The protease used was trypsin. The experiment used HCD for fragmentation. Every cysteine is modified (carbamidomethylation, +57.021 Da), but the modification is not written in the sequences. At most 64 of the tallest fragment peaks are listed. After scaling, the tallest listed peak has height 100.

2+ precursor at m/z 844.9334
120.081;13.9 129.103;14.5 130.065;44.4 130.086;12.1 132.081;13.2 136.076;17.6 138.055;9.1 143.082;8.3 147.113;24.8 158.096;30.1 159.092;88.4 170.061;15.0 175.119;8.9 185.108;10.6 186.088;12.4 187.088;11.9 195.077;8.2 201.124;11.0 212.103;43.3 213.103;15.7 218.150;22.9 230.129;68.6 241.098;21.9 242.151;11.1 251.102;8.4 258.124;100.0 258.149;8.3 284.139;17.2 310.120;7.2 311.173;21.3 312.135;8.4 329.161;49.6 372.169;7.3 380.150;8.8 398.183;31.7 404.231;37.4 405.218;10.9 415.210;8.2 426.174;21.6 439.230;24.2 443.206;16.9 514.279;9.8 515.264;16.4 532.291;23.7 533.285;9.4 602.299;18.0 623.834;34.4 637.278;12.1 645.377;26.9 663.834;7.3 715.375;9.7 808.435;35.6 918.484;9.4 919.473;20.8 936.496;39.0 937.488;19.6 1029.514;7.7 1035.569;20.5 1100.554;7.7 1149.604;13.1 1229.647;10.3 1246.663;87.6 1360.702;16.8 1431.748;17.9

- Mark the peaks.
  y1	147.11
y2	218.15
y3	404.23
y4	532.29
y5	645.38
y6	808.44
y7	936.50
y8	1035.57
y9	1149.60
y10	1246.66
y10^2	623.83
y11	1360.70
y12	1431.75
b2	258.12
b3	329.16
b4	443.21
y1-H2O	129.10
y1-NH3	130.09
y2-NH3	201.12
y4-H2O	514.28
y4-NH3	515.26
y7-NH3	919.47
y10-NH3	1229.65
b4-NH3	426.17
b6-NH3	637.28
a2	230.13
a4	415.21
int(AA)	143.08
int(AN)	186.09
int(NP)	212.10
int(LQ)	242.15
int(PNV)	311.17
int(PNVQ)	439.23
int(PNVQY)	602.30
int(PNVQYL)	715.38
imm. Y	136.08
imm. W	159.09

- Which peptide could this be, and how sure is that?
  WAANPNVQYLQWAK [high]

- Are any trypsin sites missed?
  None.